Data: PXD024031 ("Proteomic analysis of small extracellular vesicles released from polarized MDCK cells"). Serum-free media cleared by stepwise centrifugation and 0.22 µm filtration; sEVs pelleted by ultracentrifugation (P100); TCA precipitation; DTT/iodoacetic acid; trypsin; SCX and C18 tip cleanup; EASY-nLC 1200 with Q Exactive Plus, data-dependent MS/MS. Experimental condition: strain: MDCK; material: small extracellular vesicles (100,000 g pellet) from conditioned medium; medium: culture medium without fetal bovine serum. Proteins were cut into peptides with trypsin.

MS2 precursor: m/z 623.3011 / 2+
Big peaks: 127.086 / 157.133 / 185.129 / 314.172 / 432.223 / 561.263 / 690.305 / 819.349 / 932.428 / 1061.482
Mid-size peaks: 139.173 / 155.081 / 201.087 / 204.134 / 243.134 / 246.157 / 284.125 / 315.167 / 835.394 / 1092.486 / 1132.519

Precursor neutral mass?
The expression (m/z − 1.00728) × 2 evaluates to 1244.588 Da.

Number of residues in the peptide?
The peptide has 11 residues.

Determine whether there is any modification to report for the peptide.
The answer is no.

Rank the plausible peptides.
LAELEEEGEAR
Confidence: 0.99
Lower-ranked matches: -

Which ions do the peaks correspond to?
| m/z | ion |
|---|---|
| 157.133 | a2 |
| 185.129 | b2 |
| 201.087 | int. AE |
| 243.134 | int. EL |
| 246.157 | y2 |
| 314.172 | b3 |
| 432.223 | y4 |
| 561.263 | y5 |
| 690.305 | y6 |
| 819.349 | y7 |
| 932.428 | y8 |
| 1061.482 | y9 |
| 1132.519 | y10 |